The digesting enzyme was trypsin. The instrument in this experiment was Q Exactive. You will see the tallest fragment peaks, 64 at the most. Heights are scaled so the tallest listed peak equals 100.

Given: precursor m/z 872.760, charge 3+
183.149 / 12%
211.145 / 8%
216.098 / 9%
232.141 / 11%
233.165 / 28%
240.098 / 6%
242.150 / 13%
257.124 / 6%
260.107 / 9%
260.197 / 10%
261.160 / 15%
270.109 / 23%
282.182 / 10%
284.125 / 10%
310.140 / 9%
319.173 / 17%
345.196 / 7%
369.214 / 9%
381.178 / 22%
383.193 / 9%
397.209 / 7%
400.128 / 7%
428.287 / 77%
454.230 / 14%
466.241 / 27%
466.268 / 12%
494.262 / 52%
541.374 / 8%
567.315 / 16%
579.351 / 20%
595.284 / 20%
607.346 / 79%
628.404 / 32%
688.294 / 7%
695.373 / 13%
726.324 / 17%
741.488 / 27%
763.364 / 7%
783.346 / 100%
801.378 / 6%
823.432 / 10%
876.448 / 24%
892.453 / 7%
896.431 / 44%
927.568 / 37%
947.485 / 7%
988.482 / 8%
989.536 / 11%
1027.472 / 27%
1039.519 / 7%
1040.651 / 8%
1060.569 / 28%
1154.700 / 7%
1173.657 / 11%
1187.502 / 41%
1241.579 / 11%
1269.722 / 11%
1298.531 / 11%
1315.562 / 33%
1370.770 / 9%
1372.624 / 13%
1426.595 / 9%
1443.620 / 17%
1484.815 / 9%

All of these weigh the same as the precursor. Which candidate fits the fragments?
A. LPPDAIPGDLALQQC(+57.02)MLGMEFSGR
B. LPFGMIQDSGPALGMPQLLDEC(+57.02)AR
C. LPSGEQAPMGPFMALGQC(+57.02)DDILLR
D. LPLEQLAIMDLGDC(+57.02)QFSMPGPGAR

Option: A; peptide: LPPDAIPGDLALQQC(+57.02)MLGMEFSGR.

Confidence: 0.99
Peaks accounted for: 783.346: y7, 607.346: b6, 494.262: b5, 896.431: y8, 1187.502: y10, 1315.562: y11, 1060.569: b11, 1027.472: y9, 466.241: y4, 876.448: b9, 270.109: internal PGD, 381.178: internal PPDA, 595.284: y5, 579.351: a6, 726.324: y6, 319.173: y3, 1443.620: y12, 567.315: internal PGDLAL, 454.230: internal PGDLA, 242.150: internal LQ, 466.268: a5, 183.149: a2, 989.536: b10, 1173.657: b12, 1298.531: y11-NH3, 232.141: y2, 282.182: internal AIP, 284.125: internal PDA, 383.193: internal IPGD, 310.140: internal PPD, 1426.595: y12-NH3, 211.145: b2, 397.209: internal PDAI, 257.124: internal QQ